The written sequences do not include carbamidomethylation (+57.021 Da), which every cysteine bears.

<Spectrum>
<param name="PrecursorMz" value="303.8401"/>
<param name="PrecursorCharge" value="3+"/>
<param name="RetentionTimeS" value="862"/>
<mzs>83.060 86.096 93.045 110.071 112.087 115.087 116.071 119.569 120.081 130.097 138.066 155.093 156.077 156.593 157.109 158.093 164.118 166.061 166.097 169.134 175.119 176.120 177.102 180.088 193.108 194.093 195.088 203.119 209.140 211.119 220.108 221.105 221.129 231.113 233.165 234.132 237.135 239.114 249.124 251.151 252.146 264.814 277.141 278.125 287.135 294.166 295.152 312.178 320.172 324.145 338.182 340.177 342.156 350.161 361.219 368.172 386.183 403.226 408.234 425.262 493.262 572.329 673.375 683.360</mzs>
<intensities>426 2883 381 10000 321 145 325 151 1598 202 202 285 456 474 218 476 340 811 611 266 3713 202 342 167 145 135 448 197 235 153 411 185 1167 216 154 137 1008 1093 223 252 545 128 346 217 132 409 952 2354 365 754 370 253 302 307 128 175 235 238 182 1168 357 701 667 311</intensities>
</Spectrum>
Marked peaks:
y1	175.12
y2	312.18
y2++	156.59
y3	425.26
y4	572.33
y5	673.38
b2	237.14
b3	338.18
y1-H2O	157.11
y1-NH3	158.09
y2-H2O	294.17
y2-NH3	295.15
y3-NH3	408.23
b3-H2O	320.17
a2	209.14
internal-HT-CO	211.12
internal-HT-H2O	221.11
internal-TF-CO	221.13
internal-TF-H2O	231.11
internal-HT	239.11
internal-TF	249.12
internal-IH	251.15
internal-HTF-H2O	368.17
internal-HTF	386.18
L/I immonium	86.10
H immonium	110.07
R-NH3 immonium	112.09
F immonium	120.08
y1 13C	176.12
Ranking: {"VHTFIHR": "99%"}
Mods: none
Molecular formula: C42H64N14O9
Precursor error: +0.4 ppm
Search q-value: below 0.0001
Source protein: Ribosomal protein RPL24 (TGRH88_028180, A0A7J6K9H7)
Location: 35-41
Taxon: Toxoplasma gondii
Observed mass: 908.498 Da
Stretches of unproven order: V1-H2

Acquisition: This sample is of Toxoplasma gondii ME49 origin. Experimental condition: strain: ME49; extract: in-gel tryptic digest. Proteolytic enzyme: trypsin. Spectrometer: Orbitrap Eclipse.